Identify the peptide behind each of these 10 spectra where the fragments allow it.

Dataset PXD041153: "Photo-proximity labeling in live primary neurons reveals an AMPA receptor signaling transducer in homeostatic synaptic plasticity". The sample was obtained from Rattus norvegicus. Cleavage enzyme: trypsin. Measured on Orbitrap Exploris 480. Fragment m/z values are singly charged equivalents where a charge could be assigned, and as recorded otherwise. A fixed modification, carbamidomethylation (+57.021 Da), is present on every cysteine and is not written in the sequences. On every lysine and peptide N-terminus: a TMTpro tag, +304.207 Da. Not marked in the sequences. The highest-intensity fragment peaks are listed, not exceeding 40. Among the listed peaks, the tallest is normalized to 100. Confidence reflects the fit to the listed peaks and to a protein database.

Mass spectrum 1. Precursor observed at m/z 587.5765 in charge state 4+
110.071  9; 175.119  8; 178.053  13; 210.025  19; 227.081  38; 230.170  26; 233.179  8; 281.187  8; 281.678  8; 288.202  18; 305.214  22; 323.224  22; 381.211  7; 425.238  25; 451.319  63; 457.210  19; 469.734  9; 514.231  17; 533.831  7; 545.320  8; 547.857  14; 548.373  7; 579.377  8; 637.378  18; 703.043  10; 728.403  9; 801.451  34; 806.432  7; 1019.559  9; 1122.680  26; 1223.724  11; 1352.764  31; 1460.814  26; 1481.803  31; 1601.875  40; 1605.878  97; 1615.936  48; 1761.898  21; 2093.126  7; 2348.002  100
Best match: KAEGAGTEEEGTQK - 0.90
Annotation: {"451.319": "y1", "1481.803": "b9", "1352.764": "b8", "1122.680": "b6", "425.238": "y5-NH3²⁺", "305.214": "whole tag", "1223.724": "b7", "281.678": "y2-NH3²⁺", "579.377": "y2"}

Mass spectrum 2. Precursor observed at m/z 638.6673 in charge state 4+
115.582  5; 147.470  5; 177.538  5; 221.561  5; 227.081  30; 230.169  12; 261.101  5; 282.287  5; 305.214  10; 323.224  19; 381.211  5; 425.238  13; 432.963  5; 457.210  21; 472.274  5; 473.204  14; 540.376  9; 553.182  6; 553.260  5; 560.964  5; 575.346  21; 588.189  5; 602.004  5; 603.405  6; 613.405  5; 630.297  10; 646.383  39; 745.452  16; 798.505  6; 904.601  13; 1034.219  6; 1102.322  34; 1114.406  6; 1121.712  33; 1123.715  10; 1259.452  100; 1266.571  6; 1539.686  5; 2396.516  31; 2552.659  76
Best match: AAGAAVPKPTPVKK - 0.90
Annotation: {"646.383": "b5", "575.346": "b4", "745.452": "b6", "305.214": "whole tag", "540.376": "y4²⁺"}

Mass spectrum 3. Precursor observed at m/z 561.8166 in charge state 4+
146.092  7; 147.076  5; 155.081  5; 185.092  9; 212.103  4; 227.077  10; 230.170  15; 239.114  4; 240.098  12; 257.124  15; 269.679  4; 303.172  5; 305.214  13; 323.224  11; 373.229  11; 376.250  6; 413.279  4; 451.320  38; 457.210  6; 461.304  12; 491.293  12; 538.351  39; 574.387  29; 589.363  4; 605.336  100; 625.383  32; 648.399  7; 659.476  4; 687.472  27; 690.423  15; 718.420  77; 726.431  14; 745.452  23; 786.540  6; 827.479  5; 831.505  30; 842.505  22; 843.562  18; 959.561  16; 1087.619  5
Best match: WNLLQQQTTTTSSK - 0.99
Annotation: {"605.336": "b2", "718.420": "b3", "538.351": "y2", "451.320": "y1", "625.383": "y3", "831.505": "b4", "959.561": "b5", "690.423": "a3", "257.124": "internal QQ", "726.431": "y4", "305.214": "whole tag", "491.293": "b1", "827.479": "y5", "1087.619": "b6", "269.679": "y2²⁺"}

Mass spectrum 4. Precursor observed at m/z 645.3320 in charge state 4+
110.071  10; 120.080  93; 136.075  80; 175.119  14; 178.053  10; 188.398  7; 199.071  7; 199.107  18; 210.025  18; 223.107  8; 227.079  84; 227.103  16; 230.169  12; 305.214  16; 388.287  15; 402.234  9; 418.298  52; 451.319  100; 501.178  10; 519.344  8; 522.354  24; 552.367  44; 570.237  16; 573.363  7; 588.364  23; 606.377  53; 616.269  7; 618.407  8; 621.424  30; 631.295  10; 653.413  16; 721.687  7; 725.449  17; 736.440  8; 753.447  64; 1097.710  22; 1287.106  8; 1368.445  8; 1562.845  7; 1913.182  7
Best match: ITSFPESESYSYETTTK - 0.90
Annotation: {"451.319": "y1", "120.080": "immonium F", "136.075": "immonium Y", "753.447": "b4", "606.377": "b3", "418.298": "b1", "552.367": "y2", "588.364": "b3-H2O", "199.107": "internal PE-CO", "725.449": "a4", "227.103": "internal PE", "305.214": "whole tag", "653.413": "y3", "519.344": "b2"}

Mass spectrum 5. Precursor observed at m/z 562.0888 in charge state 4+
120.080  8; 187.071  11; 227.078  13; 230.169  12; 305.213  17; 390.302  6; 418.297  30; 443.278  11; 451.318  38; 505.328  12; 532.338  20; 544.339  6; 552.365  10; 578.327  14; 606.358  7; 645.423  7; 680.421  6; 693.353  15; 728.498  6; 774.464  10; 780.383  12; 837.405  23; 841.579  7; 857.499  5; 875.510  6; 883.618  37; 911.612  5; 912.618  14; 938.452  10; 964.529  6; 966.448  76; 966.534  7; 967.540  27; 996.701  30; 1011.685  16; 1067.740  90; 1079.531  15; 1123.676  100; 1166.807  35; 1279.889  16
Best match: LCDSGELVAIKK - 0.99
Annotation: {"1067.740": "y4", "966.448": "b6", "451.318": "y1", "883.618": "y2", "1166.807": "y5", "418.297": "b1", "996.701": "y3", "837.405": "b5", "305.213": "whole tag", "1279.889": "y6", "1079.531": "b7", "693.353": "b3", "578.327": "b2", "780.383": "b4", "187.071": "internal GE", "938.452": "a6", "390.302": "a1"}

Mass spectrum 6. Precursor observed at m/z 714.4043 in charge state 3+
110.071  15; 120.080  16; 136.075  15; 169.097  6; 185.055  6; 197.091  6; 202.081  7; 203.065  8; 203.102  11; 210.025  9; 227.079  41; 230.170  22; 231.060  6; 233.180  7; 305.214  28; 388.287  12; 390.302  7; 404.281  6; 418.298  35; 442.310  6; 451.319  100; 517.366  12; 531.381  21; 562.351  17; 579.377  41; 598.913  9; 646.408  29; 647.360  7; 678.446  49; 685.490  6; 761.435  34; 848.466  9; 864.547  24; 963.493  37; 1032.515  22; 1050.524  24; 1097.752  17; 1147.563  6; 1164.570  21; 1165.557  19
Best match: ILDDSDSNISVVQK - 0.99
Annotation: {"451.319": "y1", "678.446": "y3", "579.377": "y2", "963.493": "b6", "418.298": "b1", "761.435": "b4", "646.408": "b3", "305.214": "whole tag", "864.547": "y5", "1050.524": "b7", "1032.515": "b7-H2O", "531.381": "b2", "1164.570": "b8", "562.351": "y2-NH3", "848.466": "b5", "203.065": "internal DS", "202.081": "internal SN", "390.302": "a1", "231.060": "internal DD", "185.055": "internal DS-H2O"}

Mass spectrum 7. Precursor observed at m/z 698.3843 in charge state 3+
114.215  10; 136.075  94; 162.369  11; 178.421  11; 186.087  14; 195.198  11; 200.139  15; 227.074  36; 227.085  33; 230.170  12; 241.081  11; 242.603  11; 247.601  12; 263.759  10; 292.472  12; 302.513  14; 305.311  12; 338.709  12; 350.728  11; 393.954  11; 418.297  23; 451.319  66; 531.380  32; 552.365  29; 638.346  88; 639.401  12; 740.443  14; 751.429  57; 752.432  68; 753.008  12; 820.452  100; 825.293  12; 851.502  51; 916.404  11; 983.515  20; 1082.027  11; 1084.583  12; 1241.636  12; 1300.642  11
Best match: LLCEYQELTSTK - 0.99
Annotation: {"820.452": "b4", "136.075": "immonium Y", "451.319": "y1", "531.380": "b2", "552.365": "y2", "418.297": "b1", "983.515": "b5", "740.443": "y4", "639.401": "y3"}

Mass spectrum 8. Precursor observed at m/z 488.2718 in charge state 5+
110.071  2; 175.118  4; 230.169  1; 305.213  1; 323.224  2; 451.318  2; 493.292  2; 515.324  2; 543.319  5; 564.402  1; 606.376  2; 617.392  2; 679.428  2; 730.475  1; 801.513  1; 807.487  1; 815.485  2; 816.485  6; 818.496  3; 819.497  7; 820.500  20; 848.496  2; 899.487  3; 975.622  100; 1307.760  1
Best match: LQALWLEAHYQEAEK - 0.60; else another sequence or form - 0.40
Annotation: {"451.318": "y1", "617.392": "b3", "110.071": "immonium H", "730.475": "b4", "305.213": "whole tag"}

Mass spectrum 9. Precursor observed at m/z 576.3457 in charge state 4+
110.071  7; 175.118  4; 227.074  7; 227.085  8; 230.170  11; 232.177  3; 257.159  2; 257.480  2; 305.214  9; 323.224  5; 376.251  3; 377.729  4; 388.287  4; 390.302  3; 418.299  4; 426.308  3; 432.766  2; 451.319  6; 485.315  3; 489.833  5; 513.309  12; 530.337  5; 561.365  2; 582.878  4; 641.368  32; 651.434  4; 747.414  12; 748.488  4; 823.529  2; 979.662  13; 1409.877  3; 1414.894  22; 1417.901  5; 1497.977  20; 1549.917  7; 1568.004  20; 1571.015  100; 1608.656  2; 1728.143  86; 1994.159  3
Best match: AHQILQQKPAQYLR - 0.90
Annotation: {"641.368": "b3", "513.309": "b2", "747.414": "y6", "305.214": "whole tag", "110.071": "immonium H", "175.118": "y1", "377.729": "b4²⁺", "376.251": "b1", "485.315": "a2", "257.159": "b2²⁺"}

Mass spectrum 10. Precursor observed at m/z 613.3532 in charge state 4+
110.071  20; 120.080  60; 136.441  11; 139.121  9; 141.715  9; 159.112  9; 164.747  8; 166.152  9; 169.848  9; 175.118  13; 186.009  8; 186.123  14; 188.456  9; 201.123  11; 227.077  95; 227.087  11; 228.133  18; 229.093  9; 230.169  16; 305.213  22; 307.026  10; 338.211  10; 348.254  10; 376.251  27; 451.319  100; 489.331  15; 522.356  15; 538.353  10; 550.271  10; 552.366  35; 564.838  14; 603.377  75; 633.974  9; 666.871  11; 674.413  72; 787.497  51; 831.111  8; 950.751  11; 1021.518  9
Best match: ALNALNNLSVNVENQTK - 0.90
Annotation: {"451.319": "y1", "603.377": "b3", "674.413": "b4", "787.497": "b5", "552.366": "y2", "376.251": "b1", "305.213": "whole tag", "228.133": "internal LN", "489.331": "b2", "201.123": "internal LS", "348.254": "a1", "229.093": "internal NN"}